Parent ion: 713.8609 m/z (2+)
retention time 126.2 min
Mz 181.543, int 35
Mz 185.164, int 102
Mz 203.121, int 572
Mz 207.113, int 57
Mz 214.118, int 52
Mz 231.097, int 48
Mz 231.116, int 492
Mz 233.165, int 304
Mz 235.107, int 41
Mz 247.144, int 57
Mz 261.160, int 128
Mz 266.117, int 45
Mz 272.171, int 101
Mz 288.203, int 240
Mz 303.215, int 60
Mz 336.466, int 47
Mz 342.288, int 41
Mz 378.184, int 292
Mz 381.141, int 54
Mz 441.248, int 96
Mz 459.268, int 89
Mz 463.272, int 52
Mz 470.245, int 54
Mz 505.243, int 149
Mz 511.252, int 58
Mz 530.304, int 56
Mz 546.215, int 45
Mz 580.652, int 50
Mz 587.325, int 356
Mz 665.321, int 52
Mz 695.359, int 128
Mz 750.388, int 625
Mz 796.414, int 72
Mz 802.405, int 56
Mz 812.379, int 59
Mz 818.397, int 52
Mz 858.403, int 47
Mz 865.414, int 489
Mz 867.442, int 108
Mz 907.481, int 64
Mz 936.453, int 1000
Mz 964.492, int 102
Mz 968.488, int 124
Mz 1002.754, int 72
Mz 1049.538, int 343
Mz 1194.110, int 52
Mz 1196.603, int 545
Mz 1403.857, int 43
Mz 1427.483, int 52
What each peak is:
- 288.203: y2
- 459.268: y4
- 530.304: y5
- 587.325: y6
- 750.388: y7
- 865.414: y8
- 936.453: y9
- 1049.538: y10
- 1196.603: y11
- 231.116: b2
- 378.184: b3
- 203.121: a2
- 233.165: int FI-CO
- 247.144: int VF
- 261.160: int FI
Peptide candidates: {"MVFIADYGAGNLR": "99%"}
Modified residues: none
Formula: C64H99N17O18S
Monoisotopic mass: 1425.7075 Da
Matched intensity: 71%
Protein: Imidazole glycerol phosphate synthase subunit HisH (hisH, Q8KF56)
Protein positions: 1-13
Species: Chlorobaculum tepidum
Measured neutral mass: 1425.707 Da
Residues whose order the peaks leave open: M1-V2, G10-N11, L12-R13

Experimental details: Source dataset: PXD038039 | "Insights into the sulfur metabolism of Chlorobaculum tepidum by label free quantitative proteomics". The material is from Chlorobaculum tepidum TLS. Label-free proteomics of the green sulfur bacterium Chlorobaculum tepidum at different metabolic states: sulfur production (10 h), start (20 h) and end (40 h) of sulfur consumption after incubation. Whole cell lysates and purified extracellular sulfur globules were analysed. Sample conditions: material: whole cell lysate; time: 40 hours post incubation. The digest was prepared with trypsin. Fragmentation = HCD.